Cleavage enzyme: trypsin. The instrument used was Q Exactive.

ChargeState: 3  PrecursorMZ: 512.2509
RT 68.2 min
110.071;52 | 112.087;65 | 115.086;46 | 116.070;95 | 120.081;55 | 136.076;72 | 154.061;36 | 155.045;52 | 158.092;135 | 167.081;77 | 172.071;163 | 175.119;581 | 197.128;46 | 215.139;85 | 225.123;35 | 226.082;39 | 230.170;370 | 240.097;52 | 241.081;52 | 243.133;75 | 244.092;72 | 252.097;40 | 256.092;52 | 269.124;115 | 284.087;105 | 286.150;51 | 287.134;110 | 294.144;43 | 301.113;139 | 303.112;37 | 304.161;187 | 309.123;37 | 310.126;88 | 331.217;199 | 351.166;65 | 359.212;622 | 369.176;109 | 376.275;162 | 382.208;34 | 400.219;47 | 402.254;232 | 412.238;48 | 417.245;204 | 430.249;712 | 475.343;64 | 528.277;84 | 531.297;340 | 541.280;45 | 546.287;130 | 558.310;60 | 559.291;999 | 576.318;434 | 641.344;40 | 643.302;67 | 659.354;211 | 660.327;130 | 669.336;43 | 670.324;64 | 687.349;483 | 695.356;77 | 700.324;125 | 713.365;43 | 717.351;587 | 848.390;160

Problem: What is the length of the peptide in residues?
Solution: A total of 11 residues.

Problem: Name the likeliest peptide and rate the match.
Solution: [+229.1629]-EAEQMGNELER
Conf.: 99%

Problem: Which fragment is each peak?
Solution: 559.291 (b3); 430.249 (b2); 359.212 (b1); 717.351 (y6); 175.119 (y1); 687.349 (b4); 230.170 (tag ion); 531.297 (a3); 402.254 (a2); 659.354 (a4); 417.245 (y3); 331.217 (a1); 304.161 (y2); 172.071 (internal GN); 848.390 (y7); 301.113 (internal GNE); 158.092 (y1-NH3); 546.287 (y4); 660.327 (y5); 700.324 (y6-NH3); 287.134 (y2-NH3); 215.139 (internal EL-CO); 528.277 (y4-H2O); 243.133 (internal EL); 244.092 (internal NE); 643.302 (y5-NH3); 112.087 (immonium R-NH3); 670.324 (b4-NH3); 286.150 (y2-H2O); 412.238 (b2-H2O); 400.219 (y3-NH3); 541.280 (b3-H2O); 669.336 (b4-H2O); 226.082 (internal NE-H2O); 303.112 (internal MGN); 225.123 (internal EL-H2O)

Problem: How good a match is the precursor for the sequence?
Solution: Expected m/z 512.2505; deviation +0.8 ppm.

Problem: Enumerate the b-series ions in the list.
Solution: b1, b2, b3 and b4.